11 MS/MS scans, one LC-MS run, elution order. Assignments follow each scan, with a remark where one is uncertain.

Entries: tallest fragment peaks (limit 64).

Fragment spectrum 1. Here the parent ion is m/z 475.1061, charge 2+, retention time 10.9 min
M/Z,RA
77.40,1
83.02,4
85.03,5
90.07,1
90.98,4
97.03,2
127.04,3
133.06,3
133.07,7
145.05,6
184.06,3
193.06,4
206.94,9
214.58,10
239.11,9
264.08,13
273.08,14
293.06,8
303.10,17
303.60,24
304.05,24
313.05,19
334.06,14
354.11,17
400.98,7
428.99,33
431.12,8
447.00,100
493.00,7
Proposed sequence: none found

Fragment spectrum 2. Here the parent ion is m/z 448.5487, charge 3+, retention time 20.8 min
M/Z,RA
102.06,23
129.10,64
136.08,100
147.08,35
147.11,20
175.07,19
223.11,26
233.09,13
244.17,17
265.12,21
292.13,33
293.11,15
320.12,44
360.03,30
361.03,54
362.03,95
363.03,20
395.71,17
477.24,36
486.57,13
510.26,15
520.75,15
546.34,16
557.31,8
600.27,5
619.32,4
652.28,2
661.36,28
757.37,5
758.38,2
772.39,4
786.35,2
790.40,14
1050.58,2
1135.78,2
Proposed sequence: unknown

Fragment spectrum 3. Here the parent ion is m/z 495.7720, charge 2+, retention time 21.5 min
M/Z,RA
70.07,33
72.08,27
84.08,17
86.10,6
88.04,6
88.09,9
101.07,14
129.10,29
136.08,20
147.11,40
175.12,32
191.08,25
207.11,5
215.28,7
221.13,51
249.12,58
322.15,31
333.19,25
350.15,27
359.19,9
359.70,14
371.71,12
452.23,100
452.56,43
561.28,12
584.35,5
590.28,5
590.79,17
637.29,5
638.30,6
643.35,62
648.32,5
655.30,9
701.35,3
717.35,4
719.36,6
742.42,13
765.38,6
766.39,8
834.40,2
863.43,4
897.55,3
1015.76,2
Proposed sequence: TFVPKNER
Estimated confidence: outside chance, 30%
Annotation:
70.07,P immonium
72.08,V immonium
84.08,K-17 immonium
175.12,y1
221.13,a2
249.12,b2
371.71,y6^2
643.35,y5
742.42,y6

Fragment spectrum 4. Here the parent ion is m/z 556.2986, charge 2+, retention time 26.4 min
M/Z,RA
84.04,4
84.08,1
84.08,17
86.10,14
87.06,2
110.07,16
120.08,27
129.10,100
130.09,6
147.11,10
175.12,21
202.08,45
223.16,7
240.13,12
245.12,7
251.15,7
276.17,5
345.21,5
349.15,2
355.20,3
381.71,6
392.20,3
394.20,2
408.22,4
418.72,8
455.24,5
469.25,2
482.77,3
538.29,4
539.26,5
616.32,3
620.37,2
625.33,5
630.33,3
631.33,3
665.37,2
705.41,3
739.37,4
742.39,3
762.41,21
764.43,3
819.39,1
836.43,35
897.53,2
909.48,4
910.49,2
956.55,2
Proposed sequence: FKPNSVTYR
Estimated confidence: probable, 95%
Chemical formula: C51H78N14O14
Bond coverage: 5 of 8
Annotation:
84.08,K-17 immonium
87.06,N immonium
120.08,F immonium
175.12,y1
276.17,b2
418.72,y7^2
469.25,b8^2
482.77,y8^2
625.33,y5
739.37,y6
819.39,y7-17
836.43,y7
Probable co-eluting peptide: SNFPEKNFK, 2+, precursor 555.78. Ions: y1 147.11, b2 202.08, b3 349.15, y3 408.22, y6 762.41, y7 909.48

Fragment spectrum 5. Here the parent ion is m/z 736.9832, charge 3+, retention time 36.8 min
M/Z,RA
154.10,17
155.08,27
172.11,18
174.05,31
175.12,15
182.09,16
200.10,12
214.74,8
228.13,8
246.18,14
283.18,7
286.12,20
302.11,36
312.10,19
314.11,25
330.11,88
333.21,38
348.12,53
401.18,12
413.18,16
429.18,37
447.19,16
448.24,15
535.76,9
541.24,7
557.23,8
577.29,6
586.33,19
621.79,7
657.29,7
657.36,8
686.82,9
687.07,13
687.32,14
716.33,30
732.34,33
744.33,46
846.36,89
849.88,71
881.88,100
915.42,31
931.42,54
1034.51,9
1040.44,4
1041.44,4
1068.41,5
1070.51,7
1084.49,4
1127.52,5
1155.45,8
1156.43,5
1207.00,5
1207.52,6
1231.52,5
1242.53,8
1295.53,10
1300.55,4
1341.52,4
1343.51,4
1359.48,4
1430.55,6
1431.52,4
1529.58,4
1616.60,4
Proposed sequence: not identified

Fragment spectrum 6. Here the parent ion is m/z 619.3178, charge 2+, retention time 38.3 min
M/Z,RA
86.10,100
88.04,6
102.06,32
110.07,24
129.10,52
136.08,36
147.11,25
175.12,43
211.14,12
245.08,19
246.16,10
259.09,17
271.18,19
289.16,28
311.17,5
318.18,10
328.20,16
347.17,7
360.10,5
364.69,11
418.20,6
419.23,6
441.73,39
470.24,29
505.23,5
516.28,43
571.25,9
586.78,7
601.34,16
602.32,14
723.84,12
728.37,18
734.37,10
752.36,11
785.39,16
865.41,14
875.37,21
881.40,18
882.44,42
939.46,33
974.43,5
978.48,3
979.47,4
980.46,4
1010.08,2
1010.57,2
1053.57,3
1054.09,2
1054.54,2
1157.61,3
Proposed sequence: AGGLGPGPNLDNR
Estimated confidence: probable, 90%
Chemical formula: C51H84N18O18
Bond coverage: 6 of 12
Annotation:
86.10,L/I immonium
88.04,D immonium
175.12,y1
289.16,y2
364.69,y6^2
441.73,y8^2
470.24,y9^2
728.37,y6
785.39,y7
865.41,y8-17
882.44,y8
939.46,y9

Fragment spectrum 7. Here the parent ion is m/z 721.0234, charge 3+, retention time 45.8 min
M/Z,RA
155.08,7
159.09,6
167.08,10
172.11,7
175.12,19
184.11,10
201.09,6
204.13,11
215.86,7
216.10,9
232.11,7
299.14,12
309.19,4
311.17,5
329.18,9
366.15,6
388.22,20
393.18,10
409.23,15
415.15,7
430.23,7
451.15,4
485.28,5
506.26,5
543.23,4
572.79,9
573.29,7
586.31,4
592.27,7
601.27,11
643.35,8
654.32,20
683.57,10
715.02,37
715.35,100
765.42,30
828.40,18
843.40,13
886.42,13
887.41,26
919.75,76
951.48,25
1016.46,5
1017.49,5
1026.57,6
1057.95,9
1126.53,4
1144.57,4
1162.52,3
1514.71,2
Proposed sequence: QMSDSAKELGDRVLGGEPSGK
Estimated confidence: uncertain, 55%
Annotation:
204.13,y2
232.11,a2
311.17,internal AKE-18
329.18,internal AKE
388.22,y4
586.31,y12^2
715.02,p-18^3
715.35,p-17^3
887.41,b17^2
951.48,y19^2
1162.52,b11

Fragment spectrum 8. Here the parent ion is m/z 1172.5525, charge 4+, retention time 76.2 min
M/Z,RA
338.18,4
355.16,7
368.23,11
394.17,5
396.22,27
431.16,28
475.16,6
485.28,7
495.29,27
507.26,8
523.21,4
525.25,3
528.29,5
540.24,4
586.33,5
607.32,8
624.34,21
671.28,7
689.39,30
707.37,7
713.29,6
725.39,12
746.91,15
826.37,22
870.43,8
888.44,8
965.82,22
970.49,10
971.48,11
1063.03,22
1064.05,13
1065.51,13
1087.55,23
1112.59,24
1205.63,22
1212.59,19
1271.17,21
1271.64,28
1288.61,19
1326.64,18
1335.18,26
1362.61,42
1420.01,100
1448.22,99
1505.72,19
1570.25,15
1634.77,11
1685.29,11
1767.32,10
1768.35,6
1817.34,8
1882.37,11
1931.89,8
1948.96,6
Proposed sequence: no confident match

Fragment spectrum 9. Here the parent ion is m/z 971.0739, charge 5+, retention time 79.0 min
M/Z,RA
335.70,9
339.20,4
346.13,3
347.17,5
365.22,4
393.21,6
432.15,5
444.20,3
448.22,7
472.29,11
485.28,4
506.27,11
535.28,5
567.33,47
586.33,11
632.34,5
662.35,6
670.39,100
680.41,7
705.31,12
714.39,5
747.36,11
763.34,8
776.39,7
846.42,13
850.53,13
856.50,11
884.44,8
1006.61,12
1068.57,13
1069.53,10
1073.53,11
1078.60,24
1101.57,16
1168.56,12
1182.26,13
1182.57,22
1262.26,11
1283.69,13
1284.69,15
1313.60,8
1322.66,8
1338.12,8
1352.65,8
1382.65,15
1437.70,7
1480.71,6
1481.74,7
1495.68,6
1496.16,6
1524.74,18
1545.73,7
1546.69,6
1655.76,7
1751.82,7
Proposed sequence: none found

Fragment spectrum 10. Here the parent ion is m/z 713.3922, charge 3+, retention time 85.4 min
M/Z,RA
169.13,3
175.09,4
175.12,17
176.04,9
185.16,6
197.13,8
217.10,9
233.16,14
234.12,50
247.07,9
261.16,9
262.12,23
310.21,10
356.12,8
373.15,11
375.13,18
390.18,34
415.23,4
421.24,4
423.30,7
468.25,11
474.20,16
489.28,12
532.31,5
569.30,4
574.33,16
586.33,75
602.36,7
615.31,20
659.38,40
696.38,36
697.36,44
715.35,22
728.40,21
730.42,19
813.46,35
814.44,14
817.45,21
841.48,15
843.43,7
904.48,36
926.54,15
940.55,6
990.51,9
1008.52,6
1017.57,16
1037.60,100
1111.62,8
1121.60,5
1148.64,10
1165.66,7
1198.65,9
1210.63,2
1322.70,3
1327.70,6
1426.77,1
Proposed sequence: unknown
Seems to contain ions of: NFQPVIIFSFSK, 2+, precursor 713.89. Ions: b2 262.12, b3 390.18, y4 468.25, y5 615.31, y6 728.40, y7 841.48, y8 940.55, y9 1037.60, y10 1165.66

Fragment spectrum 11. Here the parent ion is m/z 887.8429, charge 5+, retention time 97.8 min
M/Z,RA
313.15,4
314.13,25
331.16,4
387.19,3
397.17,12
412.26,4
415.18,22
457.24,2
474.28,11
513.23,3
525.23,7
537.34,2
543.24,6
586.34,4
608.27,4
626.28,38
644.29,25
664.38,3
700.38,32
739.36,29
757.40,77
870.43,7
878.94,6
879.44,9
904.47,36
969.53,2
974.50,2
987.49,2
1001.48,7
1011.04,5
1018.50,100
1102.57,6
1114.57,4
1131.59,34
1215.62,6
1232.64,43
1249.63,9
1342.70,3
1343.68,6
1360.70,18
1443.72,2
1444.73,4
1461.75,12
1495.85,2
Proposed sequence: not identified

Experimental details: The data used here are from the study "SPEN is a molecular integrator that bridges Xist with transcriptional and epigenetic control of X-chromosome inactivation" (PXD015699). The sample was sourced from Mus musculus. Protease used: trypsin. Fragmentation by HCD; spectra measured on Q Exactive HF-X.